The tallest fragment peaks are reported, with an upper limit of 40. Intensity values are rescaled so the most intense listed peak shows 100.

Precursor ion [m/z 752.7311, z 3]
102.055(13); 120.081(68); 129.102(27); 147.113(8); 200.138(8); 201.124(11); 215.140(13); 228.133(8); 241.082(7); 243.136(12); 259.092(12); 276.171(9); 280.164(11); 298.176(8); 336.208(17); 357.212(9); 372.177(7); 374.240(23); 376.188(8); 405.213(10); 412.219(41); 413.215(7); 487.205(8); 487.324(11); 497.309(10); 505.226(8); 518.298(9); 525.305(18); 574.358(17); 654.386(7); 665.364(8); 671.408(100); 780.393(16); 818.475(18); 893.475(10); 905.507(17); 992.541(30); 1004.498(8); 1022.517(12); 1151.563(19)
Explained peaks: [(147.113, "y1"), (374.240, "y3"), (487.324, "y4"), (574.358, "y5"), (671.408, "y6"), (336.208, "y6²⁺"), (818.475, "y7"), (905.507, "y8"), (992.541, "y9"), (276.171, "b2"), (405.213, "b3"), (518.298, "b4"), (665.364, "b5"), (780.393, "b6"), (893.475, "b7"), (1022.517, "b8"), (1151.563, "b9"), (129.102, "y1-H2O"), (357.212, "y3-NH3"), (654.386, "y6-NH3"), (200.138, "internal LN-CO"), (201.124, "internal IS"), (215.140, "internal EL-CO"), (228.133, "internal LN"), (241.082, "internal EE-H2O"), (243.136, "internal EL"), (259.092, "internal EE"), (280.164, "internal PSL-H2O"), (298.176, "internal PSL"), (372.177, "internal LEE"), (376.188, "internal LFD"), (412.219, "internal PSLN"), (487.205, "internal DLEE"), (505.226, "internal ELFD"), (525.305, "internal PSLNI"), (102.055, "imm(E)"), (120.081, "imm(F)")]
Best candidate: FKELFDLEEISSFPSLNIK
Confidence in the match: almost certain, 99%
PTMs: none
Formula: C106H162N22O32
Share of listed intensity explained: 96%
Bonds covered: 16 of 18

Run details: Conditions of this sample: run type: standard. Acquired with HCD fragmentation. The sample consists of synthetic peptides.